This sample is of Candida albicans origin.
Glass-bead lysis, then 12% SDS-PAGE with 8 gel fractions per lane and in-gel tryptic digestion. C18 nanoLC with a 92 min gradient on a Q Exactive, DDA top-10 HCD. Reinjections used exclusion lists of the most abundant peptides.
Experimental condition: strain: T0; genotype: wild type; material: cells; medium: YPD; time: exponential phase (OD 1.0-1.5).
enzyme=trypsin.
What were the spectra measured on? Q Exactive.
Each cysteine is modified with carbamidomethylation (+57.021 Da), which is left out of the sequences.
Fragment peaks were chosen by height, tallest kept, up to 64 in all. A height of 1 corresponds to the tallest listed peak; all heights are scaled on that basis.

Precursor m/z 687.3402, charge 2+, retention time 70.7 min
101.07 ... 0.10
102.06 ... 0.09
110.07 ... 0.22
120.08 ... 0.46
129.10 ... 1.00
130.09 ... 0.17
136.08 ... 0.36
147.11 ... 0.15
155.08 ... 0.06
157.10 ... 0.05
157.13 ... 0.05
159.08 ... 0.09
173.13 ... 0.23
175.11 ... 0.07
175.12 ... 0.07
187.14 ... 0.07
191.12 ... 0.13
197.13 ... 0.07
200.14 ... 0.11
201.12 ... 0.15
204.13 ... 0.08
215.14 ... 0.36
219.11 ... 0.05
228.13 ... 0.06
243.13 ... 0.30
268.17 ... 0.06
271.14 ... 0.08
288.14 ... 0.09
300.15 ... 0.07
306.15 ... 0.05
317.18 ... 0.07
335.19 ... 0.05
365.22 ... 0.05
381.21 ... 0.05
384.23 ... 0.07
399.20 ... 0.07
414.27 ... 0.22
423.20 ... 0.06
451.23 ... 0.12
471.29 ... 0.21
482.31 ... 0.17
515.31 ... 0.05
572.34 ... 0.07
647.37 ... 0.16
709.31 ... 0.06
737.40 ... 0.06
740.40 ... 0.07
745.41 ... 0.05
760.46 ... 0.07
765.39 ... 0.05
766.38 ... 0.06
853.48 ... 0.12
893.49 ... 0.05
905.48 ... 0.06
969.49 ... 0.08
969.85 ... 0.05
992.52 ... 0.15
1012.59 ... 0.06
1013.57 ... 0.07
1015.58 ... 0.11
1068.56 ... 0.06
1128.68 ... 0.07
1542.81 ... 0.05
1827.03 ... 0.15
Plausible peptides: {"AFSVFLFNEDGK": "fairly confident"}
PTMs: none
Molecular formula: C65H92N14O19
Calculated monoisotopic mass: 1372.6663 Da
Explained intensity: 30%
Bond coverage: 5 of 11
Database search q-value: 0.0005
Taxon: Candida albicans
Neutral mass: 1372.666 Da
Peak identities: 147.11: y1, 204.13: y2, 709.31: y6, 219.11: b2, 306.15: b3, 129.10: y1-H2O, 130.09: y1-NH3, 288.14: b3-H2O, 191.12: a2, 102.06: Imm-E, 120.08: Imm-F